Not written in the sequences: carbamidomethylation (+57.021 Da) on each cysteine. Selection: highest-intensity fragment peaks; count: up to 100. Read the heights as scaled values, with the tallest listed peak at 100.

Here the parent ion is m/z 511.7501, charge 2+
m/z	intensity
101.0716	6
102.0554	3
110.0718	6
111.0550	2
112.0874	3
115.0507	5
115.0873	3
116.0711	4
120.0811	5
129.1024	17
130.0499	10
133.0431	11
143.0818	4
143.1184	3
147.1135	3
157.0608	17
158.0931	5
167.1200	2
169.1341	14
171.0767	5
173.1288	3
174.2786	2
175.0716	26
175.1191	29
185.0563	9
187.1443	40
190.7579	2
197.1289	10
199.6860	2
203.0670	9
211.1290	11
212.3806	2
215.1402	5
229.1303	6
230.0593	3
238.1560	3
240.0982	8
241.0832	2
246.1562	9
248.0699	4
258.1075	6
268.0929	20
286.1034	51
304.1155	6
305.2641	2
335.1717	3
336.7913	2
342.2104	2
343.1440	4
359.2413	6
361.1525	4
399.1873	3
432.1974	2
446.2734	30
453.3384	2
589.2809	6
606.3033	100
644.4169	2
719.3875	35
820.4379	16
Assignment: DSTICSLAR (confidence 99%)
Modified residues: only the fixed ones | Calculated monoisotopic mass: 1021.4862 Da | Share of listed intensity explained: 70% | Bonds covered: 7 of 8 | Order not shown by the fragments: D1-S2
Fragment assignments: y1+ +R 175.1191, y2+ +A 246.1562, y3+ +L 359.2413, y4+ +S 446.2734, y5+ +C 606.3033, y6+ +I 719.3875, y7+ +T 820.4379, b2+ +DS 203.0670, b3+ +T 304.1155, y1-NH3+ 158.0931, y2-NH3+ 229.1303, y3-NH3+ 342.2104, y5-NH3+ 589.2809, b2-H2O+ 185.0563, b3-H2O+ 286.1034, b4-H2O+ 399.1873, a2+ 175.0716, TI-CO internal 187.1443, TI-H2O internal 197.1289, TI internal 215.1402, CS-H2O internal 230.0593, CS internal 248.0699, ICS-H2O internal 343.1440, ICS internal 361.1525, immonium R-NH3 112.0874, immonium C(cam) 133.0431

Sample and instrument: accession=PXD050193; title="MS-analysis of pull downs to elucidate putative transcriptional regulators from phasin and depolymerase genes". The sample was obtained from Cupriavidus necator H16. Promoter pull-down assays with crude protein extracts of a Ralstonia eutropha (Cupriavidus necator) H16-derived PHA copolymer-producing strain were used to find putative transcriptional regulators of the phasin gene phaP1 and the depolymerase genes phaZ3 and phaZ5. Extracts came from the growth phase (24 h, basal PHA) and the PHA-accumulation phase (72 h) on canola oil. Protease: trypsin. Acquired on Q Exactive HF. These are deconvoluted peaks, so an ion of higher charge, the precursor included, can appear at its 1+ m/z.